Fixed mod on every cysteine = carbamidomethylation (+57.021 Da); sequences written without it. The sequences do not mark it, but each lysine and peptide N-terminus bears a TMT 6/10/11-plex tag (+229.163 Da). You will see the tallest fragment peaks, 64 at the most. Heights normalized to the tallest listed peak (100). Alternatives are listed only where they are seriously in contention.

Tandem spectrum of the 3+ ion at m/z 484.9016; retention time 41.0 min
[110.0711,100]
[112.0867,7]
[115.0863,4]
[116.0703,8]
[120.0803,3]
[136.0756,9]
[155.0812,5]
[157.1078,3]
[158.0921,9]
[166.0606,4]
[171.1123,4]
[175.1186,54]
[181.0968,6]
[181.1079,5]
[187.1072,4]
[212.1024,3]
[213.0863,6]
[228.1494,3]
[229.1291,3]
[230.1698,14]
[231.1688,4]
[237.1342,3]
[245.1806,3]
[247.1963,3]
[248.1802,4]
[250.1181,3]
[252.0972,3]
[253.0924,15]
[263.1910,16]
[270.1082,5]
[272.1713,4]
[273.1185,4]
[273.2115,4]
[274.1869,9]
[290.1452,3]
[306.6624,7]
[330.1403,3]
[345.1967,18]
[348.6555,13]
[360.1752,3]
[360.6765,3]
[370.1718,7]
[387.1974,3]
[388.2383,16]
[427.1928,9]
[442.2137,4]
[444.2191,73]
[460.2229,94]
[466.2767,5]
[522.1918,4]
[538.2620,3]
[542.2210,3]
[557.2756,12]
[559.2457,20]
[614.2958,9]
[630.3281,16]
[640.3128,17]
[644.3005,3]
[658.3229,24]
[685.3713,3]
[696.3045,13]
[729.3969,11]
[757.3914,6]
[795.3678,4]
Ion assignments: 175.1186 is y1, 290.1452 is y2, 387.1974 is y3, 444.2191 is y4, 559.2457 is y5, 696.3045 is y6, 348.6555 is y6^2, 795.3678 is y7, 345.1967 is b1, 460.2229 is b2, 557.2756 is b3, 658.3229 is b4, 757.3914 is b5, 157.1078 is y1-H2O, 158.0921 is y1-NH3, 273.1185 is y2-NH3, 370.1718 is y3-NH3, 427.1928 is y4-NH3, 542.2210 is y5-NH3, 442.2137 is b2-H2O, 640.3128 is b4-H2O, 630.3281 is a4, 729.3969 is a5, 155.0812 is int GP, 213.0863 is int DP, 237.1342 is int VH, 253.0924 is int HD, 270.1082 is int DGP, 110.0711 is imm(H), 112.0867 is imm(R-NH3), 230.1698 is whole tag
Peptide matches: {"DDPTVHDGPDR": "almost certain"}
Modified residues: only the fixed ones | Calculated monoisotopic mass: 1451.6844 Da | Explained intensity: 77% | From protein: Inositol hexakisphosphate kinase 1 (IP6K1, Q92551) | Location: 410-420 | Measured neutral mass: 1451.683 Da | Residues the ladder does not order: none

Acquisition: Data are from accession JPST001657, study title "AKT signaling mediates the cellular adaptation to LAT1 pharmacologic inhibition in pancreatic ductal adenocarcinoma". Organism(s): Homo sapiens. The peptides come from proteins digested with trypsin. The instrument used was Q Exactive.